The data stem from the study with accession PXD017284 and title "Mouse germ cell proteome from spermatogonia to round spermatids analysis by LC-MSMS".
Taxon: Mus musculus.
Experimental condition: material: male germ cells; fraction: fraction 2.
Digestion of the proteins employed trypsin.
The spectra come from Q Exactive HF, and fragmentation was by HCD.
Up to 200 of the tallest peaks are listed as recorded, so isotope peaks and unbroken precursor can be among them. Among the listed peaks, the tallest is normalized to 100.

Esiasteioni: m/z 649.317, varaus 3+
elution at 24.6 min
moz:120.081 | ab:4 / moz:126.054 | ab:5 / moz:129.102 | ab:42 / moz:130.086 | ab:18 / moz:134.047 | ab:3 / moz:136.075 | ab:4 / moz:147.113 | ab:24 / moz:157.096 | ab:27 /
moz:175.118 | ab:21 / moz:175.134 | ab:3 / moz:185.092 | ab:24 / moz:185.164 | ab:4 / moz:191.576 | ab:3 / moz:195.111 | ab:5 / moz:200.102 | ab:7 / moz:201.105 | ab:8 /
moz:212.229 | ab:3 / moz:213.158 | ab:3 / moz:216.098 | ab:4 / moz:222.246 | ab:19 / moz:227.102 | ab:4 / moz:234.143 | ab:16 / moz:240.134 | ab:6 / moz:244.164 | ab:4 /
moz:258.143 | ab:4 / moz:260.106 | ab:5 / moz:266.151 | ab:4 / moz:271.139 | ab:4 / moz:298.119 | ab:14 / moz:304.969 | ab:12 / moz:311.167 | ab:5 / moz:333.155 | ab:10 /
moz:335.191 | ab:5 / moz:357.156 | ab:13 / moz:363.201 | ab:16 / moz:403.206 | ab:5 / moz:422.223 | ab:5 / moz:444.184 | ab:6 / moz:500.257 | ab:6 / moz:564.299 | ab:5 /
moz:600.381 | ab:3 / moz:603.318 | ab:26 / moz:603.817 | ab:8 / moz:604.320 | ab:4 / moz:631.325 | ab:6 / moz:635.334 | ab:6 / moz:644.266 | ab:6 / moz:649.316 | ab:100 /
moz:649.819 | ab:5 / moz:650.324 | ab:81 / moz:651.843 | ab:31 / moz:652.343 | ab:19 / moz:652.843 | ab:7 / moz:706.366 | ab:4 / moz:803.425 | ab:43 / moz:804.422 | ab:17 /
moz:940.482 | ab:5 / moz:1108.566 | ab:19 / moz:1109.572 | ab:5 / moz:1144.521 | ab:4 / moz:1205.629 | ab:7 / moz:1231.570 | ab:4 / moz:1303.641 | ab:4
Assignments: 147.113 (y1 +K) | 234.143 (y2 +S) | 335.191 (y3 +T) | 422.223 (y4 +S) | 564.299 (y6 +AA) | 635.334 (y7 +A) | 706.366 (y8 +A) | 803.425 (y9 +P) | 940.482 (y10 +H) | 1108.566 (y12 +PA) | 1205.629 (y13 +P) | 603.318 (y13++) | 651.843 (y14++ +P) | 185.092 (b2 +SP) | 444.184 (b4 +MQ) | 644.266 (b6 +AE) | 129.102 (y1-H2O) | 130.086 (y1-NH3) | 298.119 (b3-H2O) | 157.096 (a2) | 649.316 (precursor+++) | 195.111 (internal PP) | 200.102 (internal QA) | 227.102 (internal EP) | 240.134 (internal PAA) | 260.106 (internal MQ) | 266.151 (internal PPA) | 357.156 (internal PMQ) | 363.201 (internal PPPA) | 403.206 (internal PPAH) | 500.257 (internal PPPAH) | 603.817 (y13++ M+1) | 604.320 (y13++ M+2) | 652.343 (y14++ M+1) | 652.843 (y14++ M+2) | 804.422 (y9 M+1) | 1109.572 (y12 M+1)
Sequence: SPMQAEPPPAHPAAAASTSK
Chance of being right: 0.99
Alternative assignments: none
Chemical formula: C83H132N24O28S | Monoisotopic mass: 1944.9364 Da | Matched intensity: 71% | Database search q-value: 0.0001 | Source protein: Probable helicase senataxin (Setx, A2AKX3) | Residues whose order the peaks leave open: S1-P2, M3-Q4, A5-E6, P9-A10